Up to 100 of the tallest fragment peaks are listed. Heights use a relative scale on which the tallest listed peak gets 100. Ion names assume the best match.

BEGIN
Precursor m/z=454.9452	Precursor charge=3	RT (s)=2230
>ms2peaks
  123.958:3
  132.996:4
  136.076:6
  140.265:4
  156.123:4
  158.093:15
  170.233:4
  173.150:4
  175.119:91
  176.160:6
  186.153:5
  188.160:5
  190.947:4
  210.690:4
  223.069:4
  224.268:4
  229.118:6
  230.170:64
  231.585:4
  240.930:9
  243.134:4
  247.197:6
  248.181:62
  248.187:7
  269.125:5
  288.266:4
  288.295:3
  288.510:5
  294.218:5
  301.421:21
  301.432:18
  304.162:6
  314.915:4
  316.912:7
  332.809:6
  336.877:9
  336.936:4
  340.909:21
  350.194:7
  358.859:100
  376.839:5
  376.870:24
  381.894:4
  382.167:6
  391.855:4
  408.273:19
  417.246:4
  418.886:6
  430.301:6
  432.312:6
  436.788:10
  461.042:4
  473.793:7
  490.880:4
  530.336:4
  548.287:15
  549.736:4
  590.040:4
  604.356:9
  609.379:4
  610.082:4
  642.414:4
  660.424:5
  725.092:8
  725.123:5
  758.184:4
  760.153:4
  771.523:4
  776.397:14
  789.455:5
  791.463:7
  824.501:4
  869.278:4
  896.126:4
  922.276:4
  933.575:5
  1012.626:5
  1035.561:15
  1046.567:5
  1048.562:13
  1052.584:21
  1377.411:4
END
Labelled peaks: y1 +R at 175.12 | y2 +E at 304.16 | y3 +L at 417.25 | y4 +M at 548.29 | y6 +VE at 776.40 | b1++ +[+229.1629]-K[+229.1629] at 294.22 | b3++ +VE at 408.27 | b4++ +M at 473.79 | b5++ +L at 530.34 | y1-NH3 at 158.09 | cleaved tag at 230.17
Putative peptide: [+229.1629]-K[+229.1629]VEMLER (0.95)
Calculated monoisotopic mass: 1361.8107 Da | Error: +2.3 ppm | Cleavages seen: 5 of 6 | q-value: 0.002 | Order not fixed by the main ion series: V2-E3

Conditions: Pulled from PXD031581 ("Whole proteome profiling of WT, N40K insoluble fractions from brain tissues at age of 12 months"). Sample origin: Mus musculus. The sample: run type: fraction series; material: hippocampus; time: 12 months of age; extract: RIPA-insoluble fraction (8 M urea, 2% SDS); tmt mix: wild type and N40K transgenic; fraction: 15. Proteins were cut into peptides with trypsin. Acquisition details: instrument Q Exactive HF, fragmentation HCD.